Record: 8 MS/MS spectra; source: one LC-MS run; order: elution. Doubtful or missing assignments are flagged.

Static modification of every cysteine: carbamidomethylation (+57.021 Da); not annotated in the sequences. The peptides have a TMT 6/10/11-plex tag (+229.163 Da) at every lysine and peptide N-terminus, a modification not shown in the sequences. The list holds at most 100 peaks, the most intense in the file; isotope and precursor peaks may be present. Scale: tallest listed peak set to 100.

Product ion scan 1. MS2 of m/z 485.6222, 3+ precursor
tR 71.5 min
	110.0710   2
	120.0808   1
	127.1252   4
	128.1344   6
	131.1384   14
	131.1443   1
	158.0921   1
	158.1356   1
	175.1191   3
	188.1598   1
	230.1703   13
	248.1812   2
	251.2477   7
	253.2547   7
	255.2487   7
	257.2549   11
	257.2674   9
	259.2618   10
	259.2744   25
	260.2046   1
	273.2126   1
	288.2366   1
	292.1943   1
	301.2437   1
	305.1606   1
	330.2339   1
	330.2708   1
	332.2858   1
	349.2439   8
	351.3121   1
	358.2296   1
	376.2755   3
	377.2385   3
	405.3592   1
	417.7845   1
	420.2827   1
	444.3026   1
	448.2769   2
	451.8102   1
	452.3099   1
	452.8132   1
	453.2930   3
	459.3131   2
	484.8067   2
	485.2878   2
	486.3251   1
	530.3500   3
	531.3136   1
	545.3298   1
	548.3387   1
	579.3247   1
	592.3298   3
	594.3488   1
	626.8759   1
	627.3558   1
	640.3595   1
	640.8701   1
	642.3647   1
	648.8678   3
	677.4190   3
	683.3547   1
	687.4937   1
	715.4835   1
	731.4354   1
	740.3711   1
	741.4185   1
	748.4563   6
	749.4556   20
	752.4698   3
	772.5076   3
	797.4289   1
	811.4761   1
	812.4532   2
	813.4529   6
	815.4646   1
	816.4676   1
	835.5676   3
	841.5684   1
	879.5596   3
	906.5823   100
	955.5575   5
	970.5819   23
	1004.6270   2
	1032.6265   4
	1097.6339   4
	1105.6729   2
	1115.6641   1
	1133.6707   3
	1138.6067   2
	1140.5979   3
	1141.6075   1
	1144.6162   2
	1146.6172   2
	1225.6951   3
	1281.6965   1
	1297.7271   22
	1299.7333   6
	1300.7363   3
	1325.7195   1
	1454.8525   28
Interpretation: QKGPYTFR
Certainty: 90%
Close rivals: none
Intensity explained: 23% | Backbone bonds with an ion: 6 of 7 | Order not fixed by the main ion series: P4-Y5
Assignments:
175.1191 y1
683.3547 y5
740.3711 y6
1097.6339 y7
358.2296 b1
715.4835 b2
772.5076 b3
1032.6265 b5
1133.6707 b6
640.8701 b7^2
158.0921 y1-NH3
305.1606 y2-NH3
349.2439 b2-H2O^2
1115.6641 b6-H2O
330.2339 a1
687.4937 a2
1004.6270 a5
1105.6729 a6
1454.8525 precursor
120.0808 Imm-F
230.1703 tag ion
127.1252 tag reporter
128.1344 tag reporter
131.1384 tag reporter
131.1443 tag reporter

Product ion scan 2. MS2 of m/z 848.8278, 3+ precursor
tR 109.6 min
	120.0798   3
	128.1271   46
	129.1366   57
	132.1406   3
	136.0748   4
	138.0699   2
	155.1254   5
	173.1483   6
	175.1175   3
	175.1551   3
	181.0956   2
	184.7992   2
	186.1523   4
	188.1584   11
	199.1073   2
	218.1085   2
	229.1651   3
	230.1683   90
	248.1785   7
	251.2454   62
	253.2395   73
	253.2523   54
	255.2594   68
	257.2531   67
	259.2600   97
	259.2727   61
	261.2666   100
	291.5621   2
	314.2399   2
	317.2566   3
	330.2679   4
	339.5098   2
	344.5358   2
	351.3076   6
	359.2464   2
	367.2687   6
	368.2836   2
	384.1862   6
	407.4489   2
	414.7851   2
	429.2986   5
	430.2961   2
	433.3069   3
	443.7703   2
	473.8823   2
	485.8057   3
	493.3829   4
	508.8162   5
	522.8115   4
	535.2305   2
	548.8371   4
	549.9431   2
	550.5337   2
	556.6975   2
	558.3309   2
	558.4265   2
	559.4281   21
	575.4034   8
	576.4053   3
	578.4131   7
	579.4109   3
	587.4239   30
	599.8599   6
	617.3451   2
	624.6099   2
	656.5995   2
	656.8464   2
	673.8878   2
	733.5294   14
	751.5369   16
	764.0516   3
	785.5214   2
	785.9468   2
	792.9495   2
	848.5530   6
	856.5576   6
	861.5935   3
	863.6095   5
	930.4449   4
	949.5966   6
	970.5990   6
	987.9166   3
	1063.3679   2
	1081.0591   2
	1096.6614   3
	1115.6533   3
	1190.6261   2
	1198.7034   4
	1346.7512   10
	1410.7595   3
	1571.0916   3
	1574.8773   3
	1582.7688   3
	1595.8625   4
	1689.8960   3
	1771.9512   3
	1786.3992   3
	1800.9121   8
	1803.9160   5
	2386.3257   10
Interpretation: KPTANLDSYFTDKK
Certainty: 90%
Close rivals: none
Intensity explained: 29% | Backbone bonds with an ion: 8 of 13 | Order not fixed by the main ion series: P2-T3, L6-D7, S8-Y9, T11-D12
Assignments:
733.5294 y2
367.2687 y2^2
949.5966 y4
1096.6614 y5
548.8371 y5^2
1346.7512 y7
673.8878 y7^2
1574.8773 y9
587.4239 b1
785.5214 b3
856.5576 b4
970.5990 b5
485.8057 b5^2
1198.7034 b7
599.8599 b7^2
1595.8625 b10
359.2464 y1-NH3
559.4281 a1
120.0798 Imm-F
136.0748 Imm-Y
230.1683 tag ion
128.1271 tag reporter
129.1366 tag reporter

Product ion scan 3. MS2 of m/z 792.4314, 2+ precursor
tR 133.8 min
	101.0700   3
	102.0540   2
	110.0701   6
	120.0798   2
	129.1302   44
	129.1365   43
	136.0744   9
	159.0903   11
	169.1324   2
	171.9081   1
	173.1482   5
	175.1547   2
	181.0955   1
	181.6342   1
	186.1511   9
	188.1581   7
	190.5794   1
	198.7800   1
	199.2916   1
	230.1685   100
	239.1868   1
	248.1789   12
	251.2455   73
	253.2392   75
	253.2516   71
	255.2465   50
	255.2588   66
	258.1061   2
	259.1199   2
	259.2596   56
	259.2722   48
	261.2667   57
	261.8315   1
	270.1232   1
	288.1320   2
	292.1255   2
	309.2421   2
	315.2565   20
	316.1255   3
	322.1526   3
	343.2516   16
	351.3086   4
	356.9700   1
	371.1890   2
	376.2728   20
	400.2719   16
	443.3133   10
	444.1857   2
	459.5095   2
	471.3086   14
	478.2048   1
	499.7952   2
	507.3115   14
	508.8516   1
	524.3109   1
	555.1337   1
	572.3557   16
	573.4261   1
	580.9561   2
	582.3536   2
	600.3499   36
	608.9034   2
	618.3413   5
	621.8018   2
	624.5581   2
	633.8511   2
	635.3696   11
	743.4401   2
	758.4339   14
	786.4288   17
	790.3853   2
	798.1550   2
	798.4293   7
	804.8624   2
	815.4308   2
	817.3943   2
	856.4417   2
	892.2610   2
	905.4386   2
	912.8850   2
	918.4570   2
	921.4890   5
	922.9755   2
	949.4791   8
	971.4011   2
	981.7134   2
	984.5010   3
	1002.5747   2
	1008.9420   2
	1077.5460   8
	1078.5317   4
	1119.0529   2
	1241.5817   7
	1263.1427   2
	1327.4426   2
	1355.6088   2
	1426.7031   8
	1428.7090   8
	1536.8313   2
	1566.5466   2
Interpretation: LGAEWYQMK
Certainty: 99%
Close rivals: none
Intensity explained: 40% | Backbone bonds with an ion: 8 of 8 | Order not fixed by the main ion series: none
Assignments:
376.2728 y1
507.3115 y2
635.3696 y3
798.4293 y4
984.5010 y5
343.2516 b1
400.2719 b2
471.3086 b3
600.3499 b4
786.4288 b5
1077.5460 b7
618.3413 y3-NH3
315.2565 a1
443.3133 a3
572.3557 a4
758.4339 a5
258.1061 int. GAE
444.1857 int. GAEW
478.2048 int. WYQ
101.0700 Imm-Q
102.0540 Imm-E
136.0744 Imm-Y
159.0903 Imm-W
230.1685 tag ion
129.1302 tag reporter
129.1365 tag reporter

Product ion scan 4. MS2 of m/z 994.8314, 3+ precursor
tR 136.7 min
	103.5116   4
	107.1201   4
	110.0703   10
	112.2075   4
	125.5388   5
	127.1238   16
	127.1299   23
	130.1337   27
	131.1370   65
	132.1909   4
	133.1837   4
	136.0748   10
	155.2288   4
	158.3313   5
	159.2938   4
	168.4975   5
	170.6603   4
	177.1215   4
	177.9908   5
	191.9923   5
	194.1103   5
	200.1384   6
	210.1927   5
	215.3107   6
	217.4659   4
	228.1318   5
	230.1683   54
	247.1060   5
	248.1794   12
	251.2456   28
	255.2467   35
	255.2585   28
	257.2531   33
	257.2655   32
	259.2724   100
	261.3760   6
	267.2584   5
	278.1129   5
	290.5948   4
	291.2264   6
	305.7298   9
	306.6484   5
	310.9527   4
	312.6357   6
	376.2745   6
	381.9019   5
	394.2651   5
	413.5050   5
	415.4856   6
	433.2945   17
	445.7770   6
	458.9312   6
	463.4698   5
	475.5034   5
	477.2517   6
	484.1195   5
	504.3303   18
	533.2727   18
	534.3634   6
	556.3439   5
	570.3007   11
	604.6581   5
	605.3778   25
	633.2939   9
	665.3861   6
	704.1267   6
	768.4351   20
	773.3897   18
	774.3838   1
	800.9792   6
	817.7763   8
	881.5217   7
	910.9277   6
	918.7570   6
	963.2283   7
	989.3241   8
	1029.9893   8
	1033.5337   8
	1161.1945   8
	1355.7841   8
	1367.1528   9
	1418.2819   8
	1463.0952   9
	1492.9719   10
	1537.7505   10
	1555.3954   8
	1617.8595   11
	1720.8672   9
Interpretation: TSDTRPYDAESIMQYNLYTAGK
Certainty: 90%
Close rivals: none
Intensity explained: 32% | Backbone bonds with an ion: 7 of 21 | Order not fixed by the main ion series: T1-D3, T4-N16
Assignments:
376.2745 y1
433.2945 y2
504.3303 y3
605.3778 y4
768.4351 y5
881.5217 y6
533.2727 b3
773.3897 b5-NH3
136.0748 Imm-Y
230.1683 tag ion
127.1238 tag reporter
127.1299 tag reporter
130.1337 tag reporter
131.1370 tag reporter

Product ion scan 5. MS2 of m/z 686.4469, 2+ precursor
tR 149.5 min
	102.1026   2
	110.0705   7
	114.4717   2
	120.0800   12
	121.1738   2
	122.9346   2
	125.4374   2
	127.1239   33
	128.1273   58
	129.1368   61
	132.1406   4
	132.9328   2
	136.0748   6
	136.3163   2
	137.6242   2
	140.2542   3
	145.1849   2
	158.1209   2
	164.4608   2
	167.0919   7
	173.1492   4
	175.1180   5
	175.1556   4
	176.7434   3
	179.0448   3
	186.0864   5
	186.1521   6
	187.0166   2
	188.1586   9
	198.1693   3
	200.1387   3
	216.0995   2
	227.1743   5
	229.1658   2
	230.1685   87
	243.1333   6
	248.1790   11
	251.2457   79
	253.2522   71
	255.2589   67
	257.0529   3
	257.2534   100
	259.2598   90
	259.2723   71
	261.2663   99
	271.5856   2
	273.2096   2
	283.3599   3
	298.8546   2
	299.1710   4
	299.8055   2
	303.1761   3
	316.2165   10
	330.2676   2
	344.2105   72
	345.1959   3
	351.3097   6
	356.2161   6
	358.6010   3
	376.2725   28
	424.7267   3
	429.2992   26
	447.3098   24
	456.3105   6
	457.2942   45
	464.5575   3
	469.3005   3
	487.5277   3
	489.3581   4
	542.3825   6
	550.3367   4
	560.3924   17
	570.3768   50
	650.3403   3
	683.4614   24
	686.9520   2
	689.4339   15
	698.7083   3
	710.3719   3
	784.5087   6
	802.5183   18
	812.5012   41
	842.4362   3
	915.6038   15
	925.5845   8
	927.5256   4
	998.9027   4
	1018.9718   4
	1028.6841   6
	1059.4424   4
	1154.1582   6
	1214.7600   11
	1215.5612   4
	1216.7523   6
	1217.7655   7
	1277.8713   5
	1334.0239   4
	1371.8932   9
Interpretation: NILLELAK
Certainty: 99%
Close rivals: none
Intensity explained: 44% | Backbone bonds with an ion: 7 of 7 | Order not fixed by the main ion series: none
Assignments:
376.2725 y1
447.3098 y2
560.3924 y3
689.4339 y4
802.5183 y5
915.6038 y6
1028.6841 y7
344.2105 b1
457.2942 b2
570.3768 b3
683.4614 b4
812.5012 b5
925.5845 b6
784.5087 y5-H2O
316.2165 a1
429.2992 a2
542.3825 a3
1371.8932 precursor
356.2161 int. LLE
469.3005 int. ILLE
230.1685 tag ion
127.1239 tag reporter
128.1273 tag reporter
129.1368 tag reporter

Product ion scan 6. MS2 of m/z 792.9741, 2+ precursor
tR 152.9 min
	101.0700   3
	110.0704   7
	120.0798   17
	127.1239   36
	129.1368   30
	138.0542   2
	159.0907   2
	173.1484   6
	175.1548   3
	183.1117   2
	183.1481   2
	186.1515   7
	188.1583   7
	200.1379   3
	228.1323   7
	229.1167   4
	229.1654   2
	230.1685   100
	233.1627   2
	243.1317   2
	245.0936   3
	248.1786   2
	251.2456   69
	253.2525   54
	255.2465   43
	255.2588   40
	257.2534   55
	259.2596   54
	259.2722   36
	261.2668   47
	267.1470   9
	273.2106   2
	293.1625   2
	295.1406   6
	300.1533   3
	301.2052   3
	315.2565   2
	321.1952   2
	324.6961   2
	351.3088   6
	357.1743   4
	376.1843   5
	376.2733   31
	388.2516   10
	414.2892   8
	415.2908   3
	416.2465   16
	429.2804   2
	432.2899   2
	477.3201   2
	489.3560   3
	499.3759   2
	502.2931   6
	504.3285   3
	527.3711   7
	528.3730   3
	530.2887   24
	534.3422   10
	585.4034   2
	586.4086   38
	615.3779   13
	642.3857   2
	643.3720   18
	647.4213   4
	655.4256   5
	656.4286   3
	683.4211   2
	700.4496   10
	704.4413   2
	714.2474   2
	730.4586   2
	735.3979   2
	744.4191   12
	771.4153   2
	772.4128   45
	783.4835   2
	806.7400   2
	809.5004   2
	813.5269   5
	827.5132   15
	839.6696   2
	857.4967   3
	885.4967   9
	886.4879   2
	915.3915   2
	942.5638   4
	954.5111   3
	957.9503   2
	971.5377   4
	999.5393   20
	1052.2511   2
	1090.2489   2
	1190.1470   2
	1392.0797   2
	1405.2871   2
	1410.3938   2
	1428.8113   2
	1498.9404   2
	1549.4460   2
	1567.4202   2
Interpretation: WNLELNPLK
Certainty: 99%
Close rivals: none
Intensity explained: 41% | Backbone bonds with an ion: 8 of 8 | Order not fixed by the main ion series: none
Assignments:
376.2733 y1
489.3560 y2
586.4086 y3
700.4496 y4
813.5269 y5
416.2465 b1
530.2887 b2
643.3720 b3
772.4128 b4
885.4967 b5
999.5393 b6
683.4211 y4-NH3
388.2516 a1
502.2931 a2
615.3779 a3
744.4191 a4
857.4967 a5
971.5377 a6
357.1743 int. NLE
159.0907 Imm-W
230.1685 tag ion
127.1239 tag reporter
129.1368 tag reporter

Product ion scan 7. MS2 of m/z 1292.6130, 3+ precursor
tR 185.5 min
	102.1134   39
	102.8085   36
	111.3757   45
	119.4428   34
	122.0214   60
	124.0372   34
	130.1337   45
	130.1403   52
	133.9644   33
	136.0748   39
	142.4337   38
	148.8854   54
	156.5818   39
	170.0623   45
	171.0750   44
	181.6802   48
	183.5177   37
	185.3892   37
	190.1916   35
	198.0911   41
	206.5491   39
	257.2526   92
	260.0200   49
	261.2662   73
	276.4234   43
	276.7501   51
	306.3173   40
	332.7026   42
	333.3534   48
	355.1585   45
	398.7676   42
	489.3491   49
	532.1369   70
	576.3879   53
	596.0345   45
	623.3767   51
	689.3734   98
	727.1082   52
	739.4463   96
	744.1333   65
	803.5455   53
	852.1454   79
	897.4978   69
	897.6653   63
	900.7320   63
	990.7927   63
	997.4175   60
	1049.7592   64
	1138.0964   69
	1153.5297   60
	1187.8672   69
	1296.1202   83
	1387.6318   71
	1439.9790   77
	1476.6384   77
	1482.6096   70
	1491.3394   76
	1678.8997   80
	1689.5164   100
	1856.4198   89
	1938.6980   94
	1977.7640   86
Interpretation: SSWVMTCAYAPSGSYVACGGLDNICSIYSLK
Certainty: 60%
Close rivals: none
Assignments:
576.3879 y3
739.4463 y4
689.3734 b4
136.0748 Imm-Y
130.1337 tag reporter
130.1403 tag reporter

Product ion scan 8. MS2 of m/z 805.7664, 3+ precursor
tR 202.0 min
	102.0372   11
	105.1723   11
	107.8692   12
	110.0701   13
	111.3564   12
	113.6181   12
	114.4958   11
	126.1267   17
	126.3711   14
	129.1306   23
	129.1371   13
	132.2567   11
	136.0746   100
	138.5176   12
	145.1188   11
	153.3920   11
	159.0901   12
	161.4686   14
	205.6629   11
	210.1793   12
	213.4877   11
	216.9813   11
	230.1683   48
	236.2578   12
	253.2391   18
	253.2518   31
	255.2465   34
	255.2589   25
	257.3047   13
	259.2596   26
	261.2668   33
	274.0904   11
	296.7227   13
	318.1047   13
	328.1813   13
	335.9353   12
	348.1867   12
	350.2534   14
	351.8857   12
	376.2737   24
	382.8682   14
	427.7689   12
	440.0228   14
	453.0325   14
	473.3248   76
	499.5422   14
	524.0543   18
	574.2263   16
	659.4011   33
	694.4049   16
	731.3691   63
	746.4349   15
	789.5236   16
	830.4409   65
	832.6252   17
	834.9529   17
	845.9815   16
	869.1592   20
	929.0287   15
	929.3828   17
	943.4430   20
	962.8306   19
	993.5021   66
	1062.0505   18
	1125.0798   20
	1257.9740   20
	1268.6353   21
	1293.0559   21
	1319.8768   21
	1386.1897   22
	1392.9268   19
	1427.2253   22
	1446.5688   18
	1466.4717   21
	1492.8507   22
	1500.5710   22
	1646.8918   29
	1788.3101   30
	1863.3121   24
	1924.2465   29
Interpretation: EIGSDVYVYAIMVSWPK
Certainty: 90%
Close rivals: none
Intensity explained: 33% | Backbone bonds with an ion: 7 of 16 | Order not fixed by the main ion series: E1-D5, V8-V13
Assignments:
376.2737 y1
473.3248 y2
659.4011 y3
746.4349 y4
731.3691 b5
830.4409 b6
993.5021 b7
348.1867 int. YAI
136.0746 Imm-Y
159.0901 Imm-W
230.1683 tag ion
126.1267 tag reporter
129.1306 tag reporter
129.1371 tag reporter

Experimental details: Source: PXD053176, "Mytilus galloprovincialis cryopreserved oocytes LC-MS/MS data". The sample was prepared from Mytilus galloprovincialis. Sample conditions: material: oocytes; multiplexed conditions: seawater control, DMSO 1.5 M, ethylene glycol 1.5 M, each cryoprotectant with flash freezing or monitored slow freezing; fraction: 7. Protease: trypsin. The measurements were made on LTQ Orbitrap Elite.